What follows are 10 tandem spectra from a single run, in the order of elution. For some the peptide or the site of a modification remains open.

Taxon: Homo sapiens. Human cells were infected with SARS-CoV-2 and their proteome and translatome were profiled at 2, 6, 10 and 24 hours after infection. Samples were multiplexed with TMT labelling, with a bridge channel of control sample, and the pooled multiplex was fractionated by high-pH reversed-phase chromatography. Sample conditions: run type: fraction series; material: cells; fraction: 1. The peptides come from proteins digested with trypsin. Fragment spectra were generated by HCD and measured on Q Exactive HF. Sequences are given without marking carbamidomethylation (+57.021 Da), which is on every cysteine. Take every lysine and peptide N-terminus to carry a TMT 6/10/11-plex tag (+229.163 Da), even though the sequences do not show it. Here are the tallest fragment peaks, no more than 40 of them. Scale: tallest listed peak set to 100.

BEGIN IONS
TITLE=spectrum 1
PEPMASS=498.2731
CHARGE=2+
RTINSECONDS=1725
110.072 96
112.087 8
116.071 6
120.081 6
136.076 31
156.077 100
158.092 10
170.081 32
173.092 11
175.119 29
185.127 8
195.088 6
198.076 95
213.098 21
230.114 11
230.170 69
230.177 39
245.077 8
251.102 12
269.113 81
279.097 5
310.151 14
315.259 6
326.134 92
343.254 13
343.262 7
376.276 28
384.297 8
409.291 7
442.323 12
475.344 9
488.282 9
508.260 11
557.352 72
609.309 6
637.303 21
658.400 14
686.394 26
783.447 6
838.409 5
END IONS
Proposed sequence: LVDEPGH (prob. 0.99)
Monoisotopic mass: 994.5287 Da
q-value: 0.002
Source protein: Echinoderm microtubule-associated protein-like 4 (EML4, Q9HC35)
Order not fixed by the main ion series: none
Peak assignments: 110.072 = immonium H; 156.077 = y1; 195.088 = y2-H2O; 213.098 = y2; 230.170 = whole tag; 310.151 = y3; 315.259 = a1; 343.254 = b1; 442.323 = b2; 557.352 = b3; 658.400 = a4; 686.394 = b4; 783.447 = b5

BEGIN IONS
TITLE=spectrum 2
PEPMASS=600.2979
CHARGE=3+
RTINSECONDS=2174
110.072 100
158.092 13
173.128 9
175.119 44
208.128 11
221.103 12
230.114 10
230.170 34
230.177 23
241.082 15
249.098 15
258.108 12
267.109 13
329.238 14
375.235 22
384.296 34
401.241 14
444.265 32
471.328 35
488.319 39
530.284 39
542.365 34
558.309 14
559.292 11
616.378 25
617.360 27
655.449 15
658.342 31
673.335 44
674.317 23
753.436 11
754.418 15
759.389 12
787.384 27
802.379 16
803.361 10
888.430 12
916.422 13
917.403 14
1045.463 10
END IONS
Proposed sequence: VDNDENEHQ[Deamidated]LSLR (prob. 0.85) / other (prob. 0.15)
Monoisotopic mass: 1797.8696 Da
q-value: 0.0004
Source protein: Nucleophosmin (NPM1, P06748)
Order not fixed by the main ion series: S11-L12
Peak assignments: 110.072 = immonium H; 158.092 = y1-NH3; 175.119 = y1; 230.170 = whole tag; 249.098 = int EH-H2O; 267.109 = int EH; 329.238 = b1; 375.235 = y3; 444.265 = b2; 488.319 = y4; 558.309 = b3; 617.360 = y5; 673.335 = b4; 754.418 = y6; 802.379 = b5; 888.430 = a6; 916.422 = b6; 1045.463 = b7

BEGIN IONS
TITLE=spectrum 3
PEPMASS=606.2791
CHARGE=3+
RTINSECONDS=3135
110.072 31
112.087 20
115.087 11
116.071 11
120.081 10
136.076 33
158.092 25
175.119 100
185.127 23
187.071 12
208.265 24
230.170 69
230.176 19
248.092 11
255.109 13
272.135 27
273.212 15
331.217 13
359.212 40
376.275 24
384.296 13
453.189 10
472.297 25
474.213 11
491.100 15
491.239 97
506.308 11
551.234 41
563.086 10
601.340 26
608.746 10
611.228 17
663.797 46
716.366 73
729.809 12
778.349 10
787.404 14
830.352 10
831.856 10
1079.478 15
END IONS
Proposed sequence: ELEDATETADAMNR with a sodium ion in place of a proton (+21.982 Da); the site is not settled (prob. 0.90)
Source protein: Myosin-9 (MYH9, P35579)
Peak assignments: 112.087 = immonium R-NH3; 158.092 = y1-NH3; 175.119 = y1; 187.071 = int DA; 230.170 = whole tag; 272.135 = y2-NH3; 331.217 = a1; 359.212 = b1; 472.297 = b2; 474.213 = y4-NH3; 491.239 = y4; 551.234 = y10²⁺; 601.340 = b3; 608.746 = y11²⁺; 716.366 = b4; 729.809 = y13²⁺; 778.349 = y7; 787.404 = b5

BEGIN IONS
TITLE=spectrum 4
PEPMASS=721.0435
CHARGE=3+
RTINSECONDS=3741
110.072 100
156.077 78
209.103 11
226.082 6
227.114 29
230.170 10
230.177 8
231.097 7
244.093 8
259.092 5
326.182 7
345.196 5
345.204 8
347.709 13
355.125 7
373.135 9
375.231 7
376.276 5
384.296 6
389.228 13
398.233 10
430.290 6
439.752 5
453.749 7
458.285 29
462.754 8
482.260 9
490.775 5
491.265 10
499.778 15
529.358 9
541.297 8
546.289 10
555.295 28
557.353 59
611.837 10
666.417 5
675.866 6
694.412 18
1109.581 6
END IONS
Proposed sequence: DLVHTEGQLQNEEIVAH (prob. 0.99)
Monoisotopic mass: 2160.1014 Da
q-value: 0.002
Source protein: Intraflagellar transport protein 25 homolog (IFT25, Q9Y547)
Order not fixed by the main ion series: N11-I14
Peak assignments: 110.072 = immonium H; 156.077 = y1; 209.103 = y2-H2O; 226.082 = int NE-H2O; 227.114 = y2; 230.170 = whole tag; 231.097 = int TE; 244.093 = int NE; 259.092 = int EE; 326.182 = y3; 345.196 = b1; 347.709 = b4²⁺; 355.125 = int NEE-H2O; 373.135 = int NEE; 389.228 = b5-H2O²⁺; 398.233 = b5²⁺; 430.290 = a2; 453.749 = b6-H2O²⁺; 458.285 = b2; 462.754 = b6²⁺; 482.260 = b7-H2O²⁺; 491.265 = b7²⁺; 529.358 = a3; 546.289 = b8-H2O²⁺; 555.295 = b8²⁺; 557.353 = b3; 611.837 = b9²⁺; 666.417 = a4; 675.866 = b10²⁺; 694.412 = b4; 1109.581 = b8

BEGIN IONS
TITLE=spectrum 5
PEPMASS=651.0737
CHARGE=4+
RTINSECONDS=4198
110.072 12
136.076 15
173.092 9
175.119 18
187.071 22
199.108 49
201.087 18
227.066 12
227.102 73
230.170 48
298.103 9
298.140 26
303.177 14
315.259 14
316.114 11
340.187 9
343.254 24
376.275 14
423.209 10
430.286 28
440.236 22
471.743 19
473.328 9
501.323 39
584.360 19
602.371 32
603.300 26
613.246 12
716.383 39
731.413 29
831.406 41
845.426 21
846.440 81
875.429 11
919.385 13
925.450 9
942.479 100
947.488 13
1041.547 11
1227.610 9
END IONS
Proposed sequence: ISATEDTPEAEGEVPELYHQR picked at isotope +1 (prob. 0.99)
Monoisotopic mass: 2599.2605 Da
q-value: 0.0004
Source protein: KIF-binding protein (KIFBP, Q96EK5)
Order not fixed by the main ion series: P8-E11, G12-E13
Peak assignments: 110.072 = immonium H; 136.076 = immonium Y; 173.092 = int AT; 175.119 = y1; 187.071 = int EG; 199.108 = int TP; 201.087 = int EA; 227.102 = int PE; 230.170 = whole tag; 298.103 = int EGE-H2O; 298.140 = int PEA; 303.177 = y2; 315.259 = a1; 316.114 = int EGE; 340.187 = int PEL; 343.254 = b1; 430.286 = b2; 440.236 = y3; 471.743 = y7²⁺; 473.328 = a3; 501.323 = b3; 584.360 = b4-H2O; 602.371 = b4; 603.300 = y4; 613.246 = int PEAEGE; 716.383 = y5; 731.413 = b5; 845.426 = y6; 846.440 = b6; 925.450 = y7-NH3; 942.479 = y7; 947.488 = b7; 1041.547 = y8; 1227.610 = y10

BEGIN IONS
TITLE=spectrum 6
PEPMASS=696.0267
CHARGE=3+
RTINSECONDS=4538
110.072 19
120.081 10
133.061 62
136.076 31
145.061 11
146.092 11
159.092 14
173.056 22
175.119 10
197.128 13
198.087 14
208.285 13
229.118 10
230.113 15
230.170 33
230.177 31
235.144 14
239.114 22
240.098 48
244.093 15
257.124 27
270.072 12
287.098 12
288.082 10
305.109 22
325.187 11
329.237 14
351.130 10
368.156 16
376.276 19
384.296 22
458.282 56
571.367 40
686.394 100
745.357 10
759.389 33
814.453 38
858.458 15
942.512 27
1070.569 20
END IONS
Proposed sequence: VEIDQQQLTQQQLN[Deamidated]GN (prob. 0.90) / VEIDQQQLTQQQLNGN[Deamidated] (prob. 0.05)
Same sequence; the site is what is uncertain.
Monoisotopic mass: 2085.0541 Da
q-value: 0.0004
Source protein: PHD finger protein 6 (PHF6, Q8IWS0)
Order not fixed by the main ion series: L8-L13, N14-G15
Peak assignments for the first candidate: 133.061 = y1; 173.056 = y2-NH3; 229.118 = int ID; 230.113 = int TQ; 230.170 = whole tag; 244.093 = int DQ; 257.124 = int QQ; 287.098 = y3-H2O; 288.082 = y3-NH3; 305.109 = y3; 329.237 = b1; 458.282 = b2; 571.367 = b3; 686.394 = b4; 814.453 = b5; 942.512 = b6; 1070.569 = b7

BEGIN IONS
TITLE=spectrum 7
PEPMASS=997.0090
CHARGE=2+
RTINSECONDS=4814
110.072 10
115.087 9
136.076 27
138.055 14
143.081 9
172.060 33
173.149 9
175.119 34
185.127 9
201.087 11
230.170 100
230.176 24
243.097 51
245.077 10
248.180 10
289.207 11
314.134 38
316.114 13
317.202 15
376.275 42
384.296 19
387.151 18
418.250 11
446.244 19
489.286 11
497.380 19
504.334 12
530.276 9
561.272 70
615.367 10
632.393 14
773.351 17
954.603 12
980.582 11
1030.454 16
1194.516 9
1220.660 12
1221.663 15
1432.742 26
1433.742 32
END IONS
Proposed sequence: SEDPDQQ[Deamidated]YLILNTAR (prob. 0.45) / SEDPDQ[Deamidated]QYLILNTAR (prob. 0.35) / other (prob. 0.20)
Same sequence; the site is what is uncertain.
Peak assignments for the first candidate: 136.076 = immonium Y; 175.119 = y1; 230.170 = whole tag; 289.207 = a1; 317.202 = b1; 418.250 = a2; 446.244 = b2; 561.272 = b3; 773.351 = b5; 1030.454 = b7; 1220.660 = y10; 1221.663 = y10 M+1; 1432.742 = y12; 1433.742 = y12 M+1

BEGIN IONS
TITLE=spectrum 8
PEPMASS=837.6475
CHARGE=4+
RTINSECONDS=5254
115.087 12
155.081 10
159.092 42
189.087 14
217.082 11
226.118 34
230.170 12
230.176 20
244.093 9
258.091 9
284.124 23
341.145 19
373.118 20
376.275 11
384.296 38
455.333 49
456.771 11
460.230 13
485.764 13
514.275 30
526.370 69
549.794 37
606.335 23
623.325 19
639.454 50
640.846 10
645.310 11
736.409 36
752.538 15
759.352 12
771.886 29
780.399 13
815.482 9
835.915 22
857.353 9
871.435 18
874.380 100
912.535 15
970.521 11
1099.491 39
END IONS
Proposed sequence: YTELPHGAISEDQAVGPADIPCDSTGQTST picked at isotope +1 (prob. 0.90)
Monoisotopic mass: 3345.5510 Da
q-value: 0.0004
Source protein: dCTP pyrophosphatase 1 (DCTPP1, Q9H773)
Order not fixed by the main ion series: Y1-E3, P5-H6, S10-D12, V15-T30
Peak assignments: 189.087 = y2-H2O; 226.118 = int GPA; 230.170 = whole tag; 284.124 = int PAD; 341.145 = int GPAD; 373.118 = int PCD; 485.764 = b6²⁺; 514.275 = b7²⁺; 549.794 = b8²⁺; 606.335 = b9²⁺; 623.325 = b3; 640.846 = b10-H2O²⁺; 736.409 = b4; 771.886 = b12²⁺; 835.915 = b13²⁺; 871.435 = b14²⁺; 970.521 = b6

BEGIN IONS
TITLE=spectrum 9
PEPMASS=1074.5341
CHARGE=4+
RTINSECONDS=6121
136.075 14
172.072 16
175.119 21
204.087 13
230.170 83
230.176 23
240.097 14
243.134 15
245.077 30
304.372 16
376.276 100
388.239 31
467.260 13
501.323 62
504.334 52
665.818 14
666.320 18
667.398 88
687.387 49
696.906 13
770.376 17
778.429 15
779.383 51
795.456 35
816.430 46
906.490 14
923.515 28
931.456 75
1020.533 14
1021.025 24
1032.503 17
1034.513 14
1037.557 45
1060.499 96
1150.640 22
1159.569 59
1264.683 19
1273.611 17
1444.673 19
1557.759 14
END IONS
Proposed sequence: SAIGEEDEVNGNLLETDVDGQVGTTQENLNQQYQK picked at isotope +1 (prob. 0.98)
Monoisotopic mass: 4293.0926 Da
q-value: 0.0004
Source protein: Dystonin (DST, Q03001)
Order not fixed by the main ion series: S1-A2, G4-E5, G11-N12, L14-E27
Peak assignments: 136.075 = immonium Y; 172.072 = int NG; 230.170 = whole tag; 243.134 = int LE; 245.077 = int ED; 376.276 = y1; 388.239 = b2; 501.323 = b3; 504.334 = y2; 667.398 = y3; 687.387 = b5; 778.429 = y4-NH3; 795.456 = y4; 816.430 = b6; 906.490 = y5-NH3; 923.515 = y5; 931.456 = b7; 1020.533 = y6-NH3; 1032.503 = a8; 1037.557 = y6; 1060.499 = b8; 1150.640 = y7; 1159.569 = b9; 1264.683 = y8; 1273.611 = b10; 1444.673 = b12; 1557.759 = b13

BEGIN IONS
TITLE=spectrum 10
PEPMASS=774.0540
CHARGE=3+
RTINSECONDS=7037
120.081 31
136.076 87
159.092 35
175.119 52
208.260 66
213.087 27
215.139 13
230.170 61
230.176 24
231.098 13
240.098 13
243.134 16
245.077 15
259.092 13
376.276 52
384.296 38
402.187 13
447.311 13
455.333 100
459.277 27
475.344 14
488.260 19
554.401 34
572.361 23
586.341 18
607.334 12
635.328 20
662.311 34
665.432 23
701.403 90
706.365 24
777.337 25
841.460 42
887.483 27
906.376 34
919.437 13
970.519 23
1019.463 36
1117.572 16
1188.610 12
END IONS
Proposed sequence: TQLEWTEAILEDEQTQ[Deamidated]R (prob. 0.70) / TQLEWTEAILEDEQ[Deamidated]TQR (prob. 0.25)
Same sequence; the site is what is uncertain.
Source protein: Ribosome-binding protein 1 (RRBP1, Q9P2E9)
Peak assignments for the first candidate: 159.092 = immonium W; 175.119 = y1; 230.170 = whole tag; 459.277 = b2; 572.361 = b3; 662.311 = y5; 701.403 = b4; 777.337 = y6; 887.483 = b5; 906.376 = y7; 970.519 = b6-H2O; 1019.463 = y8; 1117.572 = b7; 1188.610 = b8